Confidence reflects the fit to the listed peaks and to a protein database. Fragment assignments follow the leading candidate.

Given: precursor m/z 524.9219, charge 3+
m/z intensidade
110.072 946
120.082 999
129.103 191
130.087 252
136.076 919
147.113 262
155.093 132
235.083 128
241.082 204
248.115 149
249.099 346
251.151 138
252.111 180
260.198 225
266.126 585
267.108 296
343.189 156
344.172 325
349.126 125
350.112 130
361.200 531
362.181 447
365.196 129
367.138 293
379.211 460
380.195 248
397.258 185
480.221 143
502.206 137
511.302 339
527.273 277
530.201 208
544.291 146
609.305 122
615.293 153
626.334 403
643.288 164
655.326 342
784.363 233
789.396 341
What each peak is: {"y1": 147.113, "y2": 260.198, "y3": 397.258, "y4": 511.302, "y5": 626.334, "y6": 789.396, "b2": 266.126, "b3": 379.211, "b5": 655.326, "b6": 784.363, "y1-H2O": 129.103, "y1-NH3": 130.087, "y5-NH3": 609.305, "b2-H2O": 248.115, "b2-NH3": 249.099, "b3-H2O": 361.200, "b3-NH3": 362.181, "int HI": 251.151, "int NH": 252.111, "int NHI": 365.196, "int DNH": 367.138, "int DNHI": 480.221, "int YDNH": 530.201, "imm(H)": 110.072, "imm(F)": 120.082, "imm(Y)": 136.076}
Peptide call: HQLFQ(+0.98)EYDNHIK (prob. 98%)
Formula: C71H101N19O22 | Calculated monoisotopic mass: 1571.7369 Da | Backbone bonds with an ion: 9 of 11 | Protein: NF-kappa-B essential modulator (IKBKG, Q9Y6K9) | Protein positions: 235-246 | Order taken from the database: H1-Q2, F4-Q5

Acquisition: Organism(s): Homo sapiens. Fragmentation mode: HCD.